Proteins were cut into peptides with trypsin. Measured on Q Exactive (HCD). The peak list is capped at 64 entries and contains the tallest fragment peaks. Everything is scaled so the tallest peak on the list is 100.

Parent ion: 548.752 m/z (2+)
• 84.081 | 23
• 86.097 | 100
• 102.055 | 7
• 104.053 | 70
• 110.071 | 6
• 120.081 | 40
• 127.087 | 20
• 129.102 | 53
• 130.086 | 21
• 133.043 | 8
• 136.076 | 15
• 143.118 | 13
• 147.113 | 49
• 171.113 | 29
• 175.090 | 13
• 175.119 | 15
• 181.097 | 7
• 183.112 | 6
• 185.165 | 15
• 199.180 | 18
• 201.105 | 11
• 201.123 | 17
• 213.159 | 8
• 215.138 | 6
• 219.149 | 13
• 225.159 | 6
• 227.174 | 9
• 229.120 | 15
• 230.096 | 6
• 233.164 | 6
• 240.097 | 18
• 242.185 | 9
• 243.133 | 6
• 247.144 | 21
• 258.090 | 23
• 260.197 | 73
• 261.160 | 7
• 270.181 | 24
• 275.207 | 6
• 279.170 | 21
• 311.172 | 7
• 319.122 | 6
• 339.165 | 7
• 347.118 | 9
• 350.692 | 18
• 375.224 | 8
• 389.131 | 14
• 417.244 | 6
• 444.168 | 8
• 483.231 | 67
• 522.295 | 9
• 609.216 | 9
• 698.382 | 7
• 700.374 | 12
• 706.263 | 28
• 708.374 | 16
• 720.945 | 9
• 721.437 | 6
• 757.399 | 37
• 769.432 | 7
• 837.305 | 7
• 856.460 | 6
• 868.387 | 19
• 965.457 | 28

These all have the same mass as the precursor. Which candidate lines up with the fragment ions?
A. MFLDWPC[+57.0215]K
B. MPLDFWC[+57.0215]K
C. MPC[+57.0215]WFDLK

C
Series b and y, matched ions: 3 for A, 4 for B and 9 for C.

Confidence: almost certain, 99%
Labelled peaks: 86.097: Imm-L/I | 260.197: y2 | 104.053: Imm-M | 483.231: y7(2+) | 129.102: y1-H2O | 147.113: y1 | 120.081: Imm-F | 706.263: int. PC[+57.0215]WFD | 965.457: y7 | 84.081: Imm-K-NH3 | 258.090: int. PC[+57.0215] | 130.086: y1-NH3 | 201.123: int. DL-CO | 708.374: y5 | 229.120: int. DL | 389.131: b3 | 201.105: a2 | 242.185: y2-H2O | 609.216: int. C[+57.0215]WFD | 522.295: y4 | 347.118: int. C[+57.0215]W | 375.224: y3 | 444.168: int. PC[+57.0215]W | 133.043: Imm-C(cam) | 837.305: b6 | 230.096: int. PC[+57.0215]-CO | 319.122: int. C[+57.0215]W-CO